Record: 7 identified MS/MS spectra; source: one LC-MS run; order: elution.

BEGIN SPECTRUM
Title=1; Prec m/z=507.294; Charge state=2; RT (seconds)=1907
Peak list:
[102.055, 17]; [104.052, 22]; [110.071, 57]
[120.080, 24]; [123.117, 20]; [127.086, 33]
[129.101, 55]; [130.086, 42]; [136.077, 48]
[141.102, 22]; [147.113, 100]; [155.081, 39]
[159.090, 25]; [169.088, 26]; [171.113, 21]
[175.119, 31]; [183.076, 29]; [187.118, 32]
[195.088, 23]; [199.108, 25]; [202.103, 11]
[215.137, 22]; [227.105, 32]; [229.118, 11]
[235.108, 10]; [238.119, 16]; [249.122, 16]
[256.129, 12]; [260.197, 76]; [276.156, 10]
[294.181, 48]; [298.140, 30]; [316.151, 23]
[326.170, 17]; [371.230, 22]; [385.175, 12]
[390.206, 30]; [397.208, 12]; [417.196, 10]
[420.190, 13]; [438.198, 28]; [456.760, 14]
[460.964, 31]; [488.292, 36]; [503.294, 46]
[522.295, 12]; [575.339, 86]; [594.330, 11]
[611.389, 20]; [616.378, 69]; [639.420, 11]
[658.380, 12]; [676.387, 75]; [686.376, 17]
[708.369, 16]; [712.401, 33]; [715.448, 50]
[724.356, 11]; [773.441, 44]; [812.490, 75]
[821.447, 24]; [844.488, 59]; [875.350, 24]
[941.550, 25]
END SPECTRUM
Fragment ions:
- 175.119: y1
- 390.206: y4
- 503.294: y5
- 616.378: y6
- 715.448: y7
- 844.488: y8
- 941.550: y9
- 298.140: b3
- 397.208: b4
- 141.102: a2
- 102.055: imm E
Proposed sequence: APEVLLGSAR with an M+1 precursor - very strong, 99%
Bonds covered: 7 of 9

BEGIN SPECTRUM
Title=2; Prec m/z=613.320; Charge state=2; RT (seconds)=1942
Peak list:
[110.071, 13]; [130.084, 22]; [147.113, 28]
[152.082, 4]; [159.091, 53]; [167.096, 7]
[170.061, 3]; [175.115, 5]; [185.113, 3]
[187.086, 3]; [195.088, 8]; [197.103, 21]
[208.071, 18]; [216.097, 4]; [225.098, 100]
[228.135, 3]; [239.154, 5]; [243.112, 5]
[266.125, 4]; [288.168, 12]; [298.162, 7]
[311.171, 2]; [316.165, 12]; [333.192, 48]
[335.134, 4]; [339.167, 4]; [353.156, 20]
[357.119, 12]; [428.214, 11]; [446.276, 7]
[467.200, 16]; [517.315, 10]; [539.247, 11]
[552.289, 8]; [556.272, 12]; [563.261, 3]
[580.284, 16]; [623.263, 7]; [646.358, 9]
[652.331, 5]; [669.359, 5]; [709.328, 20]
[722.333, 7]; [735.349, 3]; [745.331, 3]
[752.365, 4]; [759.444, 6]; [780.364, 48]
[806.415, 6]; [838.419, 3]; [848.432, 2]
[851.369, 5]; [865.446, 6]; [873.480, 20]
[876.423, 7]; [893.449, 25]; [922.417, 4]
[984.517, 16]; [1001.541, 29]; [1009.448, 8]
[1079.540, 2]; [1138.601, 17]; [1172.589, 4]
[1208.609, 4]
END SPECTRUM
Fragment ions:
- 147.113: y1
- 333.192: y2
- 446.276: y3
- 517.315: y4
- 646.358: y5
- 759.444: y6
- 873.480: y7
- 1001.541: y8
- 1138.601: y9
- 225.098: b2
- 353.156: b3
- 467.200: b4
- 580.284: b5
- 709.328: b6
- 780.364: b7
- 893.449: b8
- 130.084: y1-NH3
- 316.165: y2-NH3
- 984.517: y8-NH3
- 563.261: b5-NH3
- 876.423: b8-NH3
- 197.103: a2
- 552.289: a5
- 752.365: a7
- 228.135: int(NI)
- 266.125: int(HQ)
- 428.214: int(NIEA)
- 110.071: imm H
- 159.091: imm W
Proposed sequence: SHQNIEAIWK - very strong, 99%
Bonds covered: 9 of 9 | Cleavage: one end was not made by the enzyme

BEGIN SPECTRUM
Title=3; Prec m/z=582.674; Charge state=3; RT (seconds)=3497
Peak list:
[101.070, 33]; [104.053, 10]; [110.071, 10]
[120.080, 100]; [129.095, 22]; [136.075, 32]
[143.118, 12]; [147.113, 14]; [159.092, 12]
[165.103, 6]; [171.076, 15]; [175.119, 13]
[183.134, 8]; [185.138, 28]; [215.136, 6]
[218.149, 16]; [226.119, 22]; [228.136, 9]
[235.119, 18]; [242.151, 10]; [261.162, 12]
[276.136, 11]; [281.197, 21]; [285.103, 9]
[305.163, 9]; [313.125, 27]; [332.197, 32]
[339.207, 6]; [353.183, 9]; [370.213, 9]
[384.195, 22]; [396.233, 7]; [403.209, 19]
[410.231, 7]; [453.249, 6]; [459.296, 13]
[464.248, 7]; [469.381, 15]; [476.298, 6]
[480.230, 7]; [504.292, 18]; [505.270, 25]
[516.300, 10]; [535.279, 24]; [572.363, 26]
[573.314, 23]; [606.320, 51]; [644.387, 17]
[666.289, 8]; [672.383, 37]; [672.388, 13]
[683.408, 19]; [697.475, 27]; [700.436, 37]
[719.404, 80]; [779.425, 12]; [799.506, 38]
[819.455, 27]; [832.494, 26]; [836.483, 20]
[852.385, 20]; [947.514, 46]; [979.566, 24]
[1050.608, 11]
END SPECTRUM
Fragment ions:
- 147.113: y1
- 218.149: y2
- 459.296: y4
- 700.436: y6
- 799.506: y7
- 403.209: b4
- 516.300: b5
- 573.314: b6
- 672.383: b7
- 819.455: b8
- 410.231: b8++
- 947.514: b9
- 683.408: y6-NH3
- 644.387: a7
- 504.292: int(PHLGV)
- 101.070: imm Q
- 110.071: imm H
- 120.080: imm F
Proposed sequence: PAPHLGVFQVQLQIAK - very strong, 99%
Bonds covered: 10 of 15

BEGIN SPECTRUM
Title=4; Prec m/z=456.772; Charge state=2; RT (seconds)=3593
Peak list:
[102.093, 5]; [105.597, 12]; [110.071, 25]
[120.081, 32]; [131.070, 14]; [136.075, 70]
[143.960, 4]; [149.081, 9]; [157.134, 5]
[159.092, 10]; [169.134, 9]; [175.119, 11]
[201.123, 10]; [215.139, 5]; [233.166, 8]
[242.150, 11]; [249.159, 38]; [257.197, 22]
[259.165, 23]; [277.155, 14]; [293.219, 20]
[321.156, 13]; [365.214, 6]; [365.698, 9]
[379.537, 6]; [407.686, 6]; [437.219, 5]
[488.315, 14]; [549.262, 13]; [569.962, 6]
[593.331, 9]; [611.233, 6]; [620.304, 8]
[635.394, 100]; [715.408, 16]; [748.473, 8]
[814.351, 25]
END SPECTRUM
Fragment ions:
- 175.119: y1
- 488.315: y4
- 635.394: y5
- 748.473: y6
- 277.155: b2
- 249.159: a2
- 201.123: int(LS)
- 120.081: imm F
- 136.075: imm Y
Proposed sequence: YIFLSIR with an M+1 precursor - strong, 95%
Bonds covered: 4 of 6

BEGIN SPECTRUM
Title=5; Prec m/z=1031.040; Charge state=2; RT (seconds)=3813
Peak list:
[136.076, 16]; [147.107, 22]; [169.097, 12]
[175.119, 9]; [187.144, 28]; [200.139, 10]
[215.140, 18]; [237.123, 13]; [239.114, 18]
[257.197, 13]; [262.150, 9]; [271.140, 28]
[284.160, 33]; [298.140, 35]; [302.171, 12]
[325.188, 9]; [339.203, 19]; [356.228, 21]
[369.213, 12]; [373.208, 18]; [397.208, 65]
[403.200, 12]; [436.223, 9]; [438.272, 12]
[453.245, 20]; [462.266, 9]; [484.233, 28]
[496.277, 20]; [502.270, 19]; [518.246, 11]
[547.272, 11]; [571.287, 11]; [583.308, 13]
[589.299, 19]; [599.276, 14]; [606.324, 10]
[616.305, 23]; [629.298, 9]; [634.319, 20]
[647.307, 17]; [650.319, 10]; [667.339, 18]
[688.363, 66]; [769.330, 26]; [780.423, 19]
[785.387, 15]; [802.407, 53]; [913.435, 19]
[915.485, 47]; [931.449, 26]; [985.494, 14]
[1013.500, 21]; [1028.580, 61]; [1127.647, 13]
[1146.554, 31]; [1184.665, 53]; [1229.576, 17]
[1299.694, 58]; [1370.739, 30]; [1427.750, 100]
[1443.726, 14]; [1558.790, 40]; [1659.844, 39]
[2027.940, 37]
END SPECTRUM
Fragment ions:
- 175.119: y1
- 262.150: y2
- 462.266: y4
- 688.363: y6
- 1299.694: y12
- 1370.739: y13
- 1427.750: y14
- 1558.790: y15
- 1659.844: y16
- 215.140: b2
- 302.171: b3
- 785.387: y7-H2O
- 284.160: b3-H2O
- 1013.500: b11-H2O
- 187.144: a2
- 271.140: int(NGV)
Proposed sequence: TISVTMGANGVLLDPETVSR with an M+1 precursor - very strong, 99%
Bonds covered: 11 of 19

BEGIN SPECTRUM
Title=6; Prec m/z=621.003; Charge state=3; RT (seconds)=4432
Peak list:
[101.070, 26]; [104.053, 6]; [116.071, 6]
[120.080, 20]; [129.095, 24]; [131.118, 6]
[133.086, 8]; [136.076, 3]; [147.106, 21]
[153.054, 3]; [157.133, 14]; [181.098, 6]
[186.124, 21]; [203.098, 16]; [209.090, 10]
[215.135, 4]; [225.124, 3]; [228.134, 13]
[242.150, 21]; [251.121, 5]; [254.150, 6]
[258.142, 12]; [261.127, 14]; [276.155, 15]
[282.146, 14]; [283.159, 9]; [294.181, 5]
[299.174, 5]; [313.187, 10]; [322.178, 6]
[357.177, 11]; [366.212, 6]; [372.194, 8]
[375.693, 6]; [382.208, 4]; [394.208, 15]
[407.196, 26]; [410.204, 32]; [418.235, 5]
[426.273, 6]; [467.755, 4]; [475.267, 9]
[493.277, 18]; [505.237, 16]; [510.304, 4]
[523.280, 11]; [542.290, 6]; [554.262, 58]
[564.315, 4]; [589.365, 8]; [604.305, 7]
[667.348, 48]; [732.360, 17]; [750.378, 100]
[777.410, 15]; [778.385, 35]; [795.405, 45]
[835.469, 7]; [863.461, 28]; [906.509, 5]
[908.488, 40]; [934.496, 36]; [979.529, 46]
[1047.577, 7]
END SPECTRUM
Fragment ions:
- 276.155: y2
- 407.196: y3
- 554.262: y4
- 667.348: y5
- 795.405: y6
- 908.488: y7
- 979.529: y8
- 258.142: y2-H2O
- 778.385: y6-NH3
- 209.090: b2-H2O
- 394.208: b4-H2O
- 493.277: b5-H2O
- 750.378: b7-H2O
- 375.693: b7-H2O++
- 863.461: b8-H2O
- 934.496: b9-H2O
- 467.755: b9-H2O++
- 1047.577: b10-H2O
- 186.124: int(GK)
- 228.134: int(VQ)
- 242.150: int(LQ)
- 313.187: int(ALQ)
- 357.177: int(VQE)
- 426.273: int(IALQ)
- 510.304: int(PGKVQ)
- 101.070: imm Q
- 104.053: imm M
- 120.080: imm F
Proposed sequence: EPGKVQEIALQIFMEK with an M+1 precursor - strong, 90%
Bonds covered: 7 of 15

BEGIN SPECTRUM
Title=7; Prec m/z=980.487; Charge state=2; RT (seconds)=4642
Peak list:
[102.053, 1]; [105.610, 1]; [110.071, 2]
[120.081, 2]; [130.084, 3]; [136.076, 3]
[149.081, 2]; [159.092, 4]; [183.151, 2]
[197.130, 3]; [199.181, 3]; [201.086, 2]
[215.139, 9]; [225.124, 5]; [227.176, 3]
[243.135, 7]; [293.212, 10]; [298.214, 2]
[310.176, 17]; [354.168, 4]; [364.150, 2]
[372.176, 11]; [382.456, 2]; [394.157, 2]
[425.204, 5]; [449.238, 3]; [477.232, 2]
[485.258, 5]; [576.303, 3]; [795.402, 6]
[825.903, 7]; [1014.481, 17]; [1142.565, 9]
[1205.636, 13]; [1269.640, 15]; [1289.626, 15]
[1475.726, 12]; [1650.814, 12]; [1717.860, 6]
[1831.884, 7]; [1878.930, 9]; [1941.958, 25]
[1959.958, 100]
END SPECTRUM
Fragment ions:
- 310.176: y2
- 425.204: y3
- 1014.481: y8
- 1142.565: y9
- 1289.626: y10
- 1475.726: y11
- 1717.860: y13
- 243.135: b2
- 372.176: b3
- 485.258: b4
- 1650.814: b13
- 825.903: b13++
- 130.084: y1-NH3
- 225.124: b2-H2O
- 354.168: b3-H2O
- 102.053: a1
- 215.139: a2
- 394.157: int(E[Cation:Na]EL)
- 120.081: imm F
- 136.076: imm Y
- 159.092: imm W
Proposed sequence: EIELWFKPEELVDYK plus a sodium ion in place of a proton (+21.982 Da), site not determined - strong, 90%

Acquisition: Sample source (organism): Acipenser baerii. The proteins underwent trypsin digestion. Acquired on Orbitrap Exploris 480.